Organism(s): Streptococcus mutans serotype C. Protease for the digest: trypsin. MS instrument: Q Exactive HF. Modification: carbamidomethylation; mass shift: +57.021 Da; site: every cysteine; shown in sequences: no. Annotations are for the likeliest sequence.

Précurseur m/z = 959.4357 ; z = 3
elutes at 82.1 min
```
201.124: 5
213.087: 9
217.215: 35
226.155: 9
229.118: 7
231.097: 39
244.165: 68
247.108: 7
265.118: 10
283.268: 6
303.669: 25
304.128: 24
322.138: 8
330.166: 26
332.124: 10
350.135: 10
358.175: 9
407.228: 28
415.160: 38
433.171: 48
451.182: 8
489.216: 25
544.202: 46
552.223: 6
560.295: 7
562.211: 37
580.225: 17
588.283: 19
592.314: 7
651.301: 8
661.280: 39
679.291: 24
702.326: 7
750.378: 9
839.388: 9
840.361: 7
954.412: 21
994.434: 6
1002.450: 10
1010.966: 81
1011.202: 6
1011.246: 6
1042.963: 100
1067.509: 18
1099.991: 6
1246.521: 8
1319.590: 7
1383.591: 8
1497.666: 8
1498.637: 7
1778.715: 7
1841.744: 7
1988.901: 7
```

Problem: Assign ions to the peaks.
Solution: y18++ = 1042.963 | y18-CH4SO++ = 1010.966 | y2 = 244.165 | b4-H2O = 433.171 | internal-TE = 231.097 | b6-H2O = 661.280 | b5-H2O = 562.211 | y3 = 407.228 | internal-TEV = 330.166 | internal-PPYM = 489.216 | b6 = 679.291 | internal-PPYMV = 588.283 | y10-CH4SO = 1067.509 | b5 = 580.225 | b3 = 350.135 | internal-YT = 265.118 | b3-H2O = 332.124 | y2-H2O = 226.155 | internal-TE-H2O = 213.087 | y7 = 750.378 | internal-PPY = 358.175 | a6 = 651.301 | a3 = 322.138 | b4 = 451.182 | y12 = 1383.591 | internal-EV = 229.118 | internal-YT-H2O = 247.108 | y5 = 592.314 | internal-PPYMVN = 702.326 | y17++ = 994.434 | internal-EV-CO = 201.124

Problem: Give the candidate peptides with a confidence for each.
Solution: EGYTEVIPPYMVNHDSM(+15.99)FGTGQYPK (confidence 0.95)